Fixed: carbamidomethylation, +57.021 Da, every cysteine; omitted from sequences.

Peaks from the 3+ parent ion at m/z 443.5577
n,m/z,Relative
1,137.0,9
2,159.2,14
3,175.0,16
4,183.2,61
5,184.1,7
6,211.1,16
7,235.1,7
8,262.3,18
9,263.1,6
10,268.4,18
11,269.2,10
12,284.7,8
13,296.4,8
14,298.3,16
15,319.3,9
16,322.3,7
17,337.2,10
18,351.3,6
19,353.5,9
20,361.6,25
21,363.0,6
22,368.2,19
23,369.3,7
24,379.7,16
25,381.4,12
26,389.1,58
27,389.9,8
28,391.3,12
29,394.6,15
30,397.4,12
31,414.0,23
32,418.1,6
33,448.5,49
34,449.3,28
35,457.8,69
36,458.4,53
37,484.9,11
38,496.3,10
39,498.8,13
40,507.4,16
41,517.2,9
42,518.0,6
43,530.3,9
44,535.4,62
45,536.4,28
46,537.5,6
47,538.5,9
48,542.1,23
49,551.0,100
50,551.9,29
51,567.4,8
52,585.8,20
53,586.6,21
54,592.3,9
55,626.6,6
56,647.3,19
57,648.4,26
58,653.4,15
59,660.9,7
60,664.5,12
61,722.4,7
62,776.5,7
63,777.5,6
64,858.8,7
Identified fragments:
y9 2+: 551.0
y7 2+: 457.8
y4: 535.4
y6 2+ or b7-H2O 2+: 389.1
y3: 448.5
y4 isotope: 536.4
y2: 262.3
y1: 175.0
b2-H2O: 211.1
y8 2+: 507.4
b3-H2O: 298.3
immonium W: 159.2
y5: 664.5
b7-H2O: 776.5
Assignment: EVSVHIESWSR
Conf.: 99%
Monoisotopic mass: 1327.6521 Da | Cleavages seen: 8 of 10 | Taxon: Sus scrofa | Residues whose order the peaks leave open: E1-V2, H5-I6

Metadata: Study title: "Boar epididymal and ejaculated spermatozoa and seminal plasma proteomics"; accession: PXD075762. Material from Sus scrofa domesticus was analysed. Conditions of this sample: strain: Pietrain; material: epididymal spermatozoa; health: mature fertile; fraction: gel band 18; extract: SDS extraction, SDS-PAGE in-gel tryptic digest. Digestion enzyme: trypsin. Spectra were recorded on LTQ Orbitrap Velos using CID fragmentation. Expect fragment mass errors of up to 0.5 m/z.